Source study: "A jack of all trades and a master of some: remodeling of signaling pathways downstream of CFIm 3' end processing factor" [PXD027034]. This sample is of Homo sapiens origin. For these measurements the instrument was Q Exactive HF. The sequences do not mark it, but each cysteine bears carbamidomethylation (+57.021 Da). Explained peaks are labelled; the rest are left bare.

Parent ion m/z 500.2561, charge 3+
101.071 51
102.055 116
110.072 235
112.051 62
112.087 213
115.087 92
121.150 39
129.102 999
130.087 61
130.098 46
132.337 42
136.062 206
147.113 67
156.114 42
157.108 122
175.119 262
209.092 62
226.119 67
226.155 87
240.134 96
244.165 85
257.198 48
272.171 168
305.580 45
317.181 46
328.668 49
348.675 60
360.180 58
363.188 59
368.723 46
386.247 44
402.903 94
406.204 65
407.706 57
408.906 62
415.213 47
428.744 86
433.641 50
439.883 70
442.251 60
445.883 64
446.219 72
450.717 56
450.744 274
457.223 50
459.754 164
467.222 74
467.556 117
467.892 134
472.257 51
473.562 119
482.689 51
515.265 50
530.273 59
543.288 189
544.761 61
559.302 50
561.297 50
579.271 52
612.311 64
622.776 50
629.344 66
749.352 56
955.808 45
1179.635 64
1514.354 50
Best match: unidentified
Neutral mass: 1497.746 Da